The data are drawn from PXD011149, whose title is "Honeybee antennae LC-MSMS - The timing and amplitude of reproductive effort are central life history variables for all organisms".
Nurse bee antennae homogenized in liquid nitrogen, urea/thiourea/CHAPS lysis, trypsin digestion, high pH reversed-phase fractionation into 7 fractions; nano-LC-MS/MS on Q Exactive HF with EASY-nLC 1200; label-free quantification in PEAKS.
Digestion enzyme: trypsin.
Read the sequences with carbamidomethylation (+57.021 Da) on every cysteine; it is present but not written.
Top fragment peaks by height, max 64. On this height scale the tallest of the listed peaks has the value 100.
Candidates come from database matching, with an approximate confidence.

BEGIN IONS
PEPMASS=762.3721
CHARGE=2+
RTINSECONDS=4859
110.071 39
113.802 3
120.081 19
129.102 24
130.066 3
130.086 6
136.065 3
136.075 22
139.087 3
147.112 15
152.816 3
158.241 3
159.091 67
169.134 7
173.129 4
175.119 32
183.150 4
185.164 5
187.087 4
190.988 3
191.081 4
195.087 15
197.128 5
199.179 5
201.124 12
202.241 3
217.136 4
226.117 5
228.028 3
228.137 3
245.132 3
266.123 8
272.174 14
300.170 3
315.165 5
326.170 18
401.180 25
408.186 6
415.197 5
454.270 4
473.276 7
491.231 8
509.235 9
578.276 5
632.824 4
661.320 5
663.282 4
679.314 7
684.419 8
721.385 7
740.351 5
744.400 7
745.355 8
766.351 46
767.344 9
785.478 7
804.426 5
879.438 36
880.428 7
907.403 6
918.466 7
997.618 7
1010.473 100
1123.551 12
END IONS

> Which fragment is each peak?
175.119 [y1], 491.231 [y4], 578.276 [y5], 679.314 [y6], 766.351 [y7], 879.438 [y8], 1010.473 [y9], 1123.551 [y10], 401.180 [b3], 661.320 [y6-H2O], 173.129 [internal LS-CO], 201.124 [internal LS], 217.136 [internal IM-CO], 245.132 [internal IM], 272.174 [internal WI-CO], 300.170 [internal WI], 415.197 [internal DWI], 159.091 [imm W]

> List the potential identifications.
  VDWIMLSTSMANR | 99%

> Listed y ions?
y1, y4, y5, y6, y7, y8, y9 and y10.

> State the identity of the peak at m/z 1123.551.
The peak at m/z 1123.551 comes from y10, that is, the last 10 residues (IMLSTSMANR), charge 1+.

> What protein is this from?
Luciferin 4-monooxygenase isoform X1 (726362, A0A7M7FZS7), residues 285 to 297 (shared; other genes: 1).

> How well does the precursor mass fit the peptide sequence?
Theoretical m/z 762.3709; mass error +1.6 ppm.